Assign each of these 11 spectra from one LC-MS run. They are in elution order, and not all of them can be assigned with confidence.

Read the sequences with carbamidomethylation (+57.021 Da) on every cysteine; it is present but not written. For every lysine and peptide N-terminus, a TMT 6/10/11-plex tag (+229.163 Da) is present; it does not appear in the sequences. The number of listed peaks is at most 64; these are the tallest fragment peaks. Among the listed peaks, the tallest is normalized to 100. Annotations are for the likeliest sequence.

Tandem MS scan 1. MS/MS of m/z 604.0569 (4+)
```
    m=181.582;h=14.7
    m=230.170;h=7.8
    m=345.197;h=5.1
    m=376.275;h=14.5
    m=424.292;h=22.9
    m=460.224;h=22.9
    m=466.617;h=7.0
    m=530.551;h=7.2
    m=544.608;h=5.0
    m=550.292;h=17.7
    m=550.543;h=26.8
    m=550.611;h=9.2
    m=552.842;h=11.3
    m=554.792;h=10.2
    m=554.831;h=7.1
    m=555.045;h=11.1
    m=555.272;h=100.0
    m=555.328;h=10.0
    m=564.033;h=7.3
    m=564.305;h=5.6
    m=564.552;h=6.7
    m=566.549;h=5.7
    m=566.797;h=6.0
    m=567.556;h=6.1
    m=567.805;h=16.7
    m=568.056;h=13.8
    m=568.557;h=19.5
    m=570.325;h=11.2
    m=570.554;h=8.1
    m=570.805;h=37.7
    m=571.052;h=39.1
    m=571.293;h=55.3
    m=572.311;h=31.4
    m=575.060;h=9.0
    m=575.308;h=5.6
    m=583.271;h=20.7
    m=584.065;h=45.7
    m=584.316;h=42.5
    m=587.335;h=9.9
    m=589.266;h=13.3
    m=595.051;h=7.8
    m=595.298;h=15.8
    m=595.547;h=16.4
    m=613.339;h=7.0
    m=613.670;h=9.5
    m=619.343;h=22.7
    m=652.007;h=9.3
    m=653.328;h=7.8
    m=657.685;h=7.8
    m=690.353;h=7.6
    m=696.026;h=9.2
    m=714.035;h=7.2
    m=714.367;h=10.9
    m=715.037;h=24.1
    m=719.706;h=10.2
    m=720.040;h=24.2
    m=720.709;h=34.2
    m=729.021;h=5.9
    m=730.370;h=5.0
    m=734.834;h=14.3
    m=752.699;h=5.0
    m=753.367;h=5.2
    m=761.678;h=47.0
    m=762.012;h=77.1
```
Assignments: 230.170 [whole tag], 345.197 [b1], 376.275 [y1], 424.292 [y3^2], 460.224 [b2], 552.842 [y6-98^2], 575.308 [y10^3], 589.266 [b3], 652.007 [y12^3], 734.834 [b11-98^2]
Candidates:
* DDETNNHRTSS[Phospho]NKK (prob. 0.55)
* DDETNNHRTS[Phospho]SNKK (prob. 0.15)
* DDETNNHRT[Phospho]SSNKK (prob. 0.10)
* DDET[Phospho]NNHRTSSNKK (prob. 0.10)

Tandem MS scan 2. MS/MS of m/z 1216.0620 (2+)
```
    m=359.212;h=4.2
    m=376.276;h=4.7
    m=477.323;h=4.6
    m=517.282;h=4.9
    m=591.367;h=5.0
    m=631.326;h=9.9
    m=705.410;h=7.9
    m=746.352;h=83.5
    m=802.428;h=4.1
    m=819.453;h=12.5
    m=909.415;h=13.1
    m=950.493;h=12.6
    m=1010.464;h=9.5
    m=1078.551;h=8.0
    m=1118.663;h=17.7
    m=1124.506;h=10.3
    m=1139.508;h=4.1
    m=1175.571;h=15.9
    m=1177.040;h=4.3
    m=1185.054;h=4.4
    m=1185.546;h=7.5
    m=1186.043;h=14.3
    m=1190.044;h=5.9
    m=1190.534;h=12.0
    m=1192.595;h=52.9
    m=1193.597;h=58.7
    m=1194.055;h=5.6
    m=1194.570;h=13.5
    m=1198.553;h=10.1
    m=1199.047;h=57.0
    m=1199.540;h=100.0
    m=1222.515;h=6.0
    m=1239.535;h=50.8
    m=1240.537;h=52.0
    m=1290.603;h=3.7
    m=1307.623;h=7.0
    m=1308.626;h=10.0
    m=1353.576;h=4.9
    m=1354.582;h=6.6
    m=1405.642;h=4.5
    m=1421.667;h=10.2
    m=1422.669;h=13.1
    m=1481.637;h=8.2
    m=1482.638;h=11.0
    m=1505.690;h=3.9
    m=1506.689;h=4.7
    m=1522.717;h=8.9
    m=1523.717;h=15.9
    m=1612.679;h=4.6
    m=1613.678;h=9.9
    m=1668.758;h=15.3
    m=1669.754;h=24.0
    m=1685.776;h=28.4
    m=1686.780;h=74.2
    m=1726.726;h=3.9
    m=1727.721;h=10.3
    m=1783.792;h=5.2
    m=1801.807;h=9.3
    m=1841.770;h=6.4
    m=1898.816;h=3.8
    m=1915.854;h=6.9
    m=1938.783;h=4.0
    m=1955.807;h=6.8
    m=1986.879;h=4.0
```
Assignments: 359.212 [b1], 376.276 [y1], 477.323 [y2], 517.282 [b3], 591.367 [y3], 631.326 [b4], 705.410 [y4], 746.352 [b5], 802.428 [y5-17], 819.453 [y5], 909.415 [b6], 950.493 [y6], 1010.464 [b7], 1078.551 [y7], 1124.506 [b8], 1175.571 [y8-17], 1192.595 [y8], 1193.597 [y8 M+1], 1222.515 [b9-17], 1239.535 [b9], 1240.537 [b9 M+1], 1290.603 [y9-17], 1307.623 [y9], 1308.626 [y9 M+1], 1353.576 [b10], 1354.582 [b10 M+1], 1421.667 [y10], 1422.669 [y10 M+1], 1481.637 [b11], 1482.638 [b11 M+1], 1505.690 [y11-17], 1506.689 [y11-17 M+1], 1522.717 [y11], 1523.717 [y11 M+1], 1612.679 [b12], 1668.758 [y12-17], 1669.754 [y12-17 M+1], 1685.776 [y12], 1726.726 [b13], 1783.792 [y13-17]
Candidates:
* ESANDYTNDNQMNNNTK (prob. 0.99)

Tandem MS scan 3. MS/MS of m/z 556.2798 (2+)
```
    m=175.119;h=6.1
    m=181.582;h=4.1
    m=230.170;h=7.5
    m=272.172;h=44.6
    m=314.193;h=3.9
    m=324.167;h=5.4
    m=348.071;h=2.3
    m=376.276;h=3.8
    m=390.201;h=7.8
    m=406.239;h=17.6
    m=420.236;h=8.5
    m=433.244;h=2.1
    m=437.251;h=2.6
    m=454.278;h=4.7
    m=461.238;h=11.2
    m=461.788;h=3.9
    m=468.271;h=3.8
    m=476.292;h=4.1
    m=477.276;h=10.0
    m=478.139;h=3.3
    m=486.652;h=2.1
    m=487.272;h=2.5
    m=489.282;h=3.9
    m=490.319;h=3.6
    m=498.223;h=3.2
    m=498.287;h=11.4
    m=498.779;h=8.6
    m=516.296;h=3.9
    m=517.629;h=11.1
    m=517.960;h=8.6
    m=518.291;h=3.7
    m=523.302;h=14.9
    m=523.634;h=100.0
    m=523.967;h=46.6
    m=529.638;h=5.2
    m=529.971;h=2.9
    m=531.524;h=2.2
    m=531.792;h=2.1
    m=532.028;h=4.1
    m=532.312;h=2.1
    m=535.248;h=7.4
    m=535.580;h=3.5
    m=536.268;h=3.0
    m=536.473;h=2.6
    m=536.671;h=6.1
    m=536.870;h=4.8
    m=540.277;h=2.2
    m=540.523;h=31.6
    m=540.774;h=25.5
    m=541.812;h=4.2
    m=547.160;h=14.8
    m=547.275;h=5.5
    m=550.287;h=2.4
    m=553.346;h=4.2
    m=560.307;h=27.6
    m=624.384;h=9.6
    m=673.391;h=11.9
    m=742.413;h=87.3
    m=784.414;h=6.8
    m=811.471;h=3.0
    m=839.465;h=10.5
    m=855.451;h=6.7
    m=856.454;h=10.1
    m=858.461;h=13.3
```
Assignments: 175.119 [y1], 230.170 [whole tag], 272.172 [y2], 390.201 [b1], 433.244 [a2], 454.278 [y4-98], 461.238 [b2], 532.312 [a3], 547.275 [precursor-18^2], 553.346 [y5-98], 560.307 [b3], 624.384 [y6-98], 673.391 [b4], 742.413 [b5-98], 839.465 [b6-98]
Candidates:
* CAVIS[Phospho]PR (prob. 0.99)

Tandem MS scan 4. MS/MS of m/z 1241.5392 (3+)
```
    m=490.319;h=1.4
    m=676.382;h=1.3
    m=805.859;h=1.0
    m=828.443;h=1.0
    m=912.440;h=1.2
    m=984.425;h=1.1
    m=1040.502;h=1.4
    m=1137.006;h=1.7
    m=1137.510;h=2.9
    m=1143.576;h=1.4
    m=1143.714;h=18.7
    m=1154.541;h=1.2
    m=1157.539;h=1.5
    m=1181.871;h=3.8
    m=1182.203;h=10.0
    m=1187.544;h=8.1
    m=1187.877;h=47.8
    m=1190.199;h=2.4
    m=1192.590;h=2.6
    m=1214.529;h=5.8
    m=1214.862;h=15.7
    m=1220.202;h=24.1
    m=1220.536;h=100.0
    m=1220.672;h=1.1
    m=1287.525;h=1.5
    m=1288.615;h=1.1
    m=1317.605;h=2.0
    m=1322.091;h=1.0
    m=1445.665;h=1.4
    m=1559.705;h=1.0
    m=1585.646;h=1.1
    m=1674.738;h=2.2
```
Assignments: 490.319 [y2], 676.382 [y4], 912.440 [b5], 1040.502 [b6], 1137.510 [b7-17], 1154.541 [b7], 1220.202 [precursor-64^3], 1220.536 [precursor-64^3 M+1], 1287.525 [y9-64], 1317.605 [b8], 1445.665 [b9], 1559.705 [b10], 1674.738 [b11]
Candidates:
* NYQNYQNYQNDQNDQIVSNS[Phospho]CM[Oxidation]GENK (prob. 0.50)
* NYQNYQNYQNDQNDQIVS[Phospho]NSCM[Oxidation]GENK (prob. 0.40)

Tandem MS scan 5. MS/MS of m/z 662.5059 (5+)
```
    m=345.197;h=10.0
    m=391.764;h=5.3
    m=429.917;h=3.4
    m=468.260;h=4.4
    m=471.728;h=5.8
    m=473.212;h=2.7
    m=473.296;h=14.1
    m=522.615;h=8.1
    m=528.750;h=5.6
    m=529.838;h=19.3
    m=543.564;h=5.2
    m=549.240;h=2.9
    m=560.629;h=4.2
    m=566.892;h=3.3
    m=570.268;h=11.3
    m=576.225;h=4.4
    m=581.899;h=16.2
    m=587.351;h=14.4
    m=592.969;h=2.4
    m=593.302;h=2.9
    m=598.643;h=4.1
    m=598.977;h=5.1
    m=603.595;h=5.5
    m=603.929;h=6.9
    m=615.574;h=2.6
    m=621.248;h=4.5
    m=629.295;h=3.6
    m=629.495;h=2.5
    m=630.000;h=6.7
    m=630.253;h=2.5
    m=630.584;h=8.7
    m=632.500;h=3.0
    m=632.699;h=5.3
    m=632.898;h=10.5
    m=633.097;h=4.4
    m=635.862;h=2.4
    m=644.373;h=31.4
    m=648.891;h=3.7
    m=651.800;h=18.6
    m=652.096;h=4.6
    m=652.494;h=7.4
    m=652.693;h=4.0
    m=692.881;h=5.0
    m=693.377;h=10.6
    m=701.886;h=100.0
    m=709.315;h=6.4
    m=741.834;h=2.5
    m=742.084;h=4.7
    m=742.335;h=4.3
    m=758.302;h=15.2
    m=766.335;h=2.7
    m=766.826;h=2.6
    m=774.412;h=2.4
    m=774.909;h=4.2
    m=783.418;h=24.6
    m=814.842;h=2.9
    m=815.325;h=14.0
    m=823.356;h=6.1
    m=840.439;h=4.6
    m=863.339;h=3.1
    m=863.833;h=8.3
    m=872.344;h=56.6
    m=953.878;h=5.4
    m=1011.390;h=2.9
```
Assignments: 345.197 [b1], 391.764 [y4^2], 429.917 [y8^3], 468.260 [y9^3], 471.728 [b6^2], 473.296 [y5^2], 522.615 [y10^3], 528.750 [b7^2], 529.838 [y6^2], 560.629 [y11^3], 570.268 [b8-98^2], 587.351 [y7^2], 598.643 [y12^3], 598.977 [y12^3 M+1], 635.862 [y8-17^2], 644.373 [y8^2], 651.800 [b9-98^2], 692.881 [y9-18^2], 693.377 [y9-17^2], 701.886 [y9^2], 709.315 [b10-98^2], 758.302 [b10^2], 766.335 [b11-98^2], 774.412 [y10-18^2], 774.909 [y10-17^2], 783.418 [y10^2], 815.325 [b11^2], 823.356 [b12-98^2], 840.439 [y11^2], 863.339 [b12-18^2], 863.833 [b12-17^2], 872.344 [b12^2], 953.878 [b13^2], 1011.390 [b14^2]
Candidates:
* DPNRDDNT[Phospho]YDNNYDNDLYIHRK (prob. 0.99)

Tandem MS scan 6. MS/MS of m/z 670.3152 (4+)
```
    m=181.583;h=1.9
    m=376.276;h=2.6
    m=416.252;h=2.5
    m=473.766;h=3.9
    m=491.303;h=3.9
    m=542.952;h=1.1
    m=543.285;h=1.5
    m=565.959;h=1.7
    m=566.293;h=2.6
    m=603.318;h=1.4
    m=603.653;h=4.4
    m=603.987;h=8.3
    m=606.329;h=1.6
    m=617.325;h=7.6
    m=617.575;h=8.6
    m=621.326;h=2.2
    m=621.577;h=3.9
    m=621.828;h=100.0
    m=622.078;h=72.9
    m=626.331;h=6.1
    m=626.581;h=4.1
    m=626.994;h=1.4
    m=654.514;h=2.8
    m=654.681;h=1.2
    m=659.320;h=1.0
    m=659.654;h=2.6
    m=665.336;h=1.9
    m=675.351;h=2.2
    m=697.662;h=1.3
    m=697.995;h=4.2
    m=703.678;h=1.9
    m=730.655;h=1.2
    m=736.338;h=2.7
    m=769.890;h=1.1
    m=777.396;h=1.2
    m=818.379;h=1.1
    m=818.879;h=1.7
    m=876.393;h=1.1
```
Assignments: 376.276 [y1], 416.252 [b3^2], 473.766 [b4^2], 491.303 [y2], 606.329 [y3], 675.351 [y4-98], 736.338 [y10-98^2]
Candidates:
* KEDDYSLCRS[Phospho]IS[Phospho]DDK (prob. 0.40)
* KEDDYS[Phospho]LCRSIS[Phospho]DDK (prob. 0.35)
* KEDDYS[Phospho]LCRS[Phospho]ISDDK (prob. 0.10)

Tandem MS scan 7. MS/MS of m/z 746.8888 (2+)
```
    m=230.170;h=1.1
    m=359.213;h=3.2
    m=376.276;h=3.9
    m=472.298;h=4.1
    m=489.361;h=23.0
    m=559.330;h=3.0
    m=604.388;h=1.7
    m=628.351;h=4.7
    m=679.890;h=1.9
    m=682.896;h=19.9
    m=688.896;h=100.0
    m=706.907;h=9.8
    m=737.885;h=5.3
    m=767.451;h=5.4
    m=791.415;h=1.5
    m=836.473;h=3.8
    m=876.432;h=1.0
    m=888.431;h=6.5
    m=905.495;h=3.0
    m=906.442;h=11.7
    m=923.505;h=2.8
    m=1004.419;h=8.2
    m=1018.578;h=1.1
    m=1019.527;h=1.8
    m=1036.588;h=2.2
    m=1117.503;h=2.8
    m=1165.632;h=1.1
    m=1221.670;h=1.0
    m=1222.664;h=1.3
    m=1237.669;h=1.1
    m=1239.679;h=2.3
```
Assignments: 230.170 [whole tag], 359.213 [b1], 376.276 [y1], 472.298 [b2], 489.361 [y2], 559.330 [b3], 604.388 [y3], 628.351 [b4-98], 737.885 [precursor-18^2], 767.451 [y4], 791.415 [b5-98], 836.473 [y5-98], 906.442 [b6-98], 923.505 [y6-98], 1004.419 [b6], 1019.527 [b7-98], 1036.588 [y7-98], 1117.503 [b7]
Candidates:
* ELSS[Phospho]YDIK (prob. 0.98)

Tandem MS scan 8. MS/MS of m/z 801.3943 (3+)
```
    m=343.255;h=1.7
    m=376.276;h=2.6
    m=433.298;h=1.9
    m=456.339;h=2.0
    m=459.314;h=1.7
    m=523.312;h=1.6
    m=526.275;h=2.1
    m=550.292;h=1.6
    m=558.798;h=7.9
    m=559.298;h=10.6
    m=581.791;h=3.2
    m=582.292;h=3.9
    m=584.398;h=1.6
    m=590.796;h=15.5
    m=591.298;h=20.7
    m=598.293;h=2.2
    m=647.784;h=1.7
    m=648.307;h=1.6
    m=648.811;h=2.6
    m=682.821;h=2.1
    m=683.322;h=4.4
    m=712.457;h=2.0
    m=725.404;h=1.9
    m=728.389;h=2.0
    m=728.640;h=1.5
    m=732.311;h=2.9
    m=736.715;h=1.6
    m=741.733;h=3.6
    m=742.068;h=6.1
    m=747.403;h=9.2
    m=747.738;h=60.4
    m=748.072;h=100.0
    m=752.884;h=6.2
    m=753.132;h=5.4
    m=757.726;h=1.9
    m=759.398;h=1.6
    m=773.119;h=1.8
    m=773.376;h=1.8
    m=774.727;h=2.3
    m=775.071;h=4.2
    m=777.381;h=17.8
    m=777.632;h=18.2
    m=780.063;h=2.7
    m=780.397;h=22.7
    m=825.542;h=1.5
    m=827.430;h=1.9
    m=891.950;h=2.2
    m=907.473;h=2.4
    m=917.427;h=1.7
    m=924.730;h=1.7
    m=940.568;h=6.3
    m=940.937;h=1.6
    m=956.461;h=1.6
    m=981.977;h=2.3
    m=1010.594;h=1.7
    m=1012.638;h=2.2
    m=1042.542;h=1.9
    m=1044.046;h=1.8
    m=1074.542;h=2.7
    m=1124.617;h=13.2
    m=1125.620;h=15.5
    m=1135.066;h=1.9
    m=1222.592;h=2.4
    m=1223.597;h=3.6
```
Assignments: 343.255 [b1], 376.276 [y1], 456.339 [b2], 459.314 [y2-64], 523.312 [y2], 526.275 [y6^2], 558.798 [y7-64^2], 559.298 [y7-64^2 M+1], 581.791 [y7-18^2], 582.292 [y7-18^2 M+1], 584.398 [b3], 590.796 [y7^2], 591.298 [y7^2 M+1], 648.307 [y8^2], 682.821 [y9-98^2], 712.457 [b4], 780.063 [precursor-64^3], 825.542 [b5], 940.568 [b6], 1124.617 [b8-98], 1125.620 [b8-98 M+1], 1222.592 [b8]
Candidates:
* LLQQIDS[Phospho]DERNEEM[Oxidation]K (prob. 0.90)

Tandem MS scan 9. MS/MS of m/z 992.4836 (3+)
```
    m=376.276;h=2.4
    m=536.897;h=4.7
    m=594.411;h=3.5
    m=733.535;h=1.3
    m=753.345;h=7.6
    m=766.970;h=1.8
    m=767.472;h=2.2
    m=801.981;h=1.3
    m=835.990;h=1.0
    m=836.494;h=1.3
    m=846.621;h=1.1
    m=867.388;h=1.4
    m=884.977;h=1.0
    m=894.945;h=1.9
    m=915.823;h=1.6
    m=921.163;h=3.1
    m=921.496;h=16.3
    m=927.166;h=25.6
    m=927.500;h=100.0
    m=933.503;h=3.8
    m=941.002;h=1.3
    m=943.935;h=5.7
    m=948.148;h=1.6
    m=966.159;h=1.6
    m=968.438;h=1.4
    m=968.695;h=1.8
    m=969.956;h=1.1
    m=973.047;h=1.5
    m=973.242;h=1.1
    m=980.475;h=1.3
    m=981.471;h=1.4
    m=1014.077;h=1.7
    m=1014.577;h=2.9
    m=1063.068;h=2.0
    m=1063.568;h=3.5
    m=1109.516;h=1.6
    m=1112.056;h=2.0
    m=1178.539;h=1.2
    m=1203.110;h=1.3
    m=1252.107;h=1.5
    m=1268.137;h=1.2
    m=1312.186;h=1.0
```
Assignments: 376.276 [y1], 536.897 [y5^2], 594.411 [y6^2], 733.535 [y2], 753.345 [b4], 766.970 [y9^2], 767.472 [y9^2 M+1], 846.621 [y3], 867.388 [b5], 884.977 [y11-98^2], 980.475 [b6], 981.471 [b6 M+1], 1063.068 [y14-98^2], 1063.568 [y14-98^2 M+1], 1109.516 [b7], 1112.056 [y14^2], 1178.539 [b8-98]
Candidates:
* NYMDNLES[Phospho]S[Phospho]TEDDIIIKK (prob. 0.80)

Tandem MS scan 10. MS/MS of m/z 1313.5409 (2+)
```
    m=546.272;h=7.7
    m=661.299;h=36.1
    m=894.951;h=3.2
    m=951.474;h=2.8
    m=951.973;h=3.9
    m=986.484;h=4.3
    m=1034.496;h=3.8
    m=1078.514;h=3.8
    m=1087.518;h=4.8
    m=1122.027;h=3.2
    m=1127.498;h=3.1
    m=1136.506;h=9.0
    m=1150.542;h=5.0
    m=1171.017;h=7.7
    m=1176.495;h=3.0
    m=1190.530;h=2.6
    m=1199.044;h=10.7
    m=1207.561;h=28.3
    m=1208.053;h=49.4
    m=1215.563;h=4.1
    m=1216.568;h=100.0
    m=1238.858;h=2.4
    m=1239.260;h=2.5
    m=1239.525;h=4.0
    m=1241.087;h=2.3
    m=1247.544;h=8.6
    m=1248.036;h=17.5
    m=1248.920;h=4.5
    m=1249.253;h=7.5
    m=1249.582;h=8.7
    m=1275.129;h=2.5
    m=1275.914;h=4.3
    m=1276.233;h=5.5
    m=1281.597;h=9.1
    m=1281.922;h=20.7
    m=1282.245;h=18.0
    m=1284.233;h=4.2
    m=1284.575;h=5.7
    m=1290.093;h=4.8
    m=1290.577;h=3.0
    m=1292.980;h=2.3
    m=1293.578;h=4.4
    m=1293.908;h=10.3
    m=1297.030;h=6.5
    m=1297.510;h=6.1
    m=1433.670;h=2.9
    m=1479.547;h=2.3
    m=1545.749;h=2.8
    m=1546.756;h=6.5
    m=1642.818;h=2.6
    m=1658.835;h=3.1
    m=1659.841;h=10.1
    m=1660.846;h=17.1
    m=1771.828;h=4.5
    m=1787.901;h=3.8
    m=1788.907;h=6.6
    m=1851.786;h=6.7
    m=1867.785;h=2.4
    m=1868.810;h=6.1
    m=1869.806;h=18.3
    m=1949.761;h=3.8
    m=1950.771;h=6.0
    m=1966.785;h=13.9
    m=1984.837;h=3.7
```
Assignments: 546.272 [b3], 661.299 [b4], 1034.496 [b7], 1545.749 [b11], 1658.835 [b12], 1867.785 [y16-98]
Candidates:
* SNDDPYINHFLIQNS[Phospho]SDS[Phospho]GN (prob. 0.35)
* SNDDPYINHFLIQNSS[Phospho]DS[Phospho]GN (prob. 0.30)
* SNDDPYINHFLIQNS[Phospho]S[Phospho]DSGN (prob. 0.25)

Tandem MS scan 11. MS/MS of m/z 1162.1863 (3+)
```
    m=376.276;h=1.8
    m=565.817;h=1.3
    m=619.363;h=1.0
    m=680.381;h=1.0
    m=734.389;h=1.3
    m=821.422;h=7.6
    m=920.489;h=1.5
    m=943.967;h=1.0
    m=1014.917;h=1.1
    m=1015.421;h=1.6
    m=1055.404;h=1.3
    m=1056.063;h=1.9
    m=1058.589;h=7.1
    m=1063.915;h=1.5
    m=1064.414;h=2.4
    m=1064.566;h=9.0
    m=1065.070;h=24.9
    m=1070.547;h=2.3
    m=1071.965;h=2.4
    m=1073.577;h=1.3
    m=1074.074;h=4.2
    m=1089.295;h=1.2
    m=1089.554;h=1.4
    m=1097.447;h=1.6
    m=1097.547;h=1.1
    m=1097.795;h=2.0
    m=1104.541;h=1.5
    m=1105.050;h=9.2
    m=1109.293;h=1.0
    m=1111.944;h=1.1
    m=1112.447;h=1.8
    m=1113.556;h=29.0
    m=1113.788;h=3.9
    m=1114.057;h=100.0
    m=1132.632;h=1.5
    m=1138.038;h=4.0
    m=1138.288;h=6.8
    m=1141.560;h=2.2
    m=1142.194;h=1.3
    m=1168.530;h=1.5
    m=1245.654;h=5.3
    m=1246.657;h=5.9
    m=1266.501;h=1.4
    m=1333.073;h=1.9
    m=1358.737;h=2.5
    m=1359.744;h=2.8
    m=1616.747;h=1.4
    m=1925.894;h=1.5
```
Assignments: 376.276 [y1], 565.817 [y8^2], 619.363 [y3], 734.389 [y4], 821.422 [y5], 920.489 [y6], 1245.654 [y9], 1246.657 [y9 M+1], 1358.737 [y10], 1359.744 [y10 M+1]
Candidates:
* IQNNNNM[Oxidation]S[Phospho]DENNS[Phospho]FVLDPLVSDENK (prob. 0.90)

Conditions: The sample was obtained from Plasmodium falciparum 3D7. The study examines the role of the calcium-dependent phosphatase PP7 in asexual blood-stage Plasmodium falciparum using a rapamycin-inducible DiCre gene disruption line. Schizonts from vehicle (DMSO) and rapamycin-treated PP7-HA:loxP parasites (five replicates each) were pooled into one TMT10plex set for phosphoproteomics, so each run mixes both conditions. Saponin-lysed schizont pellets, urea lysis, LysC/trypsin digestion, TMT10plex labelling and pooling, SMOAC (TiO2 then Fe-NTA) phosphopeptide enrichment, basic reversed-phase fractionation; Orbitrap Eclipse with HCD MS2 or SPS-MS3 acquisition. Recorded for this sample: strain: 3D7 DiCre PP7-HA:loxP; material: schizonts (saponin-lysed parasite pellet); medium: RPMI 1640 with Albumax II in human erythrocytes; extract: SMOAC phosphopeptide enrichment, basic reversed-phase fractionation; tmt channels: vehicle (DMSO) vs rapamycin-induced PP7 disruption, 5 each; fraction: fraction 4. The peptides result from digestion with trypsin. Peptides were fragmented with CID and the spectra were recorded on Orbitrap Eclipse.